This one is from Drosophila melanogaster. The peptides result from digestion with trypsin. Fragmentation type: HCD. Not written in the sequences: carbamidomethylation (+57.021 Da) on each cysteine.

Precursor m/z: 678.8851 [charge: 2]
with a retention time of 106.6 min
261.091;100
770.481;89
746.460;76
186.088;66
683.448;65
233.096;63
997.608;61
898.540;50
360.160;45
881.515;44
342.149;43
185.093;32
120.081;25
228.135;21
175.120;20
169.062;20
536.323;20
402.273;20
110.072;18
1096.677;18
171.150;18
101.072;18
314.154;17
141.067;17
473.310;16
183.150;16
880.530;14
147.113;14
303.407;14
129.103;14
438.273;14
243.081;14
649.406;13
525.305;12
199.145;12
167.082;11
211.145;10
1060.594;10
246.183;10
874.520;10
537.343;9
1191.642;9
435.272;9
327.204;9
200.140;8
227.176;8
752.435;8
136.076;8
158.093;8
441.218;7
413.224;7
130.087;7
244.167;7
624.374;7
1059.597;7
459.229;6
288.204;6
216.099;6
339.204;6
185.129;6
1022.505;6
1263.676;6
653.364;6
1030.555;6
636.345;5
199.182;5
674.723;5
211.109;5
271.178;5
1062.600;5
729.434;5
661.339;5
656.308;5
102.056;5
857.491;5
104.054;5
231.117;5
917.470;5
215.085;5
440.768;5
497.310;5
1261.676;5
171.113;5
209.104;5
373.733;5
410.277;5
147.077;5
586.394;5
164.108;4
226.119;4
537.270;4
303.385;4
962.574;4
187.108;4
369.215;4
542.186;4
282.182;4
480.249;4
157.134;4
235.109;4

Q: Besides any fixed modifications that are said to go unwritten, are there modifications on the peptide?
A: No modification to report.

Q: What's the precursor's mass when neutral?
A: 1355.756 Da, calculated as (m/z − 1.00728) × 2.

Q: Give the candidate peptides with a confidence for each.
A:
1. EMVVQSPLAGVVK, 99%

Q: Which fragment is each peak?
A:
101.072 imm Q
102.056 a1
104.054 imm M
129.103 y1-H2O
130.087 y1-NH3
147.113 y1
157.134 internal-LA-CO
167.082 internal-SP-H2O
171.150 internal-VV-CO
183.150 internal-PL-CO
185.093 internal-SP
185.129 internal-LA
199.145 internal-VV
200.140 internal-VQ-CO
211.145 internal-PL
216.099 internal-QS
228.135 internal-VQ
231.117 internal-MV
233.096 a2
243.081 b2-H2O
246.183 y2
261.091 b2
282.182 internal-PLA
327.204 internal-VVQ
339.204 internal-PLAG
342.149 b3-H2O
360.160 b3
369.215 internal-SPLA
402.273 y4
438.273 internal-PLAGV
440.768 y9-H2O^2
441.218 b4-H2O
459.229 b4
473.310 y5
537.343 internal-PLAGVV
586.394 y6
656.308 b6-H2O
683.448 y7
770.481 y8
880.530 y9-H2O
881.515 y9-NH3
898.540 y9
997.608 y10
1096.677 y11